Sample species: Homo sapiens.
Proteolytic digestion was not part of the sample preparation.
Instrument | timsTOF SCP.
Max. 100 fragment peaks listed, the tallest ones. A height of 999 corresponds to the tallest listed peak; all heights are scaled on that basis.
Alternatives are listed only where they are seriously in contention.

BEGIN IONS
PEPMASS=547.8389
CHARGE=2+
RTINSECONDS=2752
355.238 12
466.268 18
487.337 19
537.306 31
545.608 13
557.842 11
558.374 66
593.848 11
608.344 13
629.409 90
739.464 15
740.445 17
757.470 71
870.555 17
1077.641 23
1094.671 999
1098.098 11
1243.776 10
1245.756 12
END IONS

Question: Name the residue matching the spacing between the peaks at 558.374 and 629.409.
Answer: Delta = 71.035; match: alanine (A) (residue mass 71.037).

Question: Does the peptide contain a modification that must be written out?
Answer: Yes. Reportable: cyclisation to pyroglutamate on the N-terminus.

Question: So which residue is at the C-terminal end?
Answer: Lysine, i.e. K.

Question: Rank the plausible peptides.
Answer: [Gln->pyro-Glu]-QLLQAALRAK (confidence 0.99)

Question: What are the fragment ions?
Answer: LLQ internal (355.238), b4 (466.268), y4 (487.337), b5 (537.306), y5 (558.374), b6 (608.344), y6 (629.409), y7-NH3 (740.445), y7 (757.470), y8 (870.555), p (1094.671)

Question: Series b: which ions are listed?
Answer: b4, b5 and b6.

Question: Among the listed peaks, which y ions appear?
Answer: y4, y5, y6, y7 and y8.

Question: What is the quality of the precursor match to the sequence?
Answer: Using the theoretical m/z of 547.8377, one obtains an error of +2.3 ppm.

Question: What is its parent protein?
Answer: Coiled-coil and C2 domain-containing protein 1A (CC2D1A, Q6P1N0), residues 503 to 512.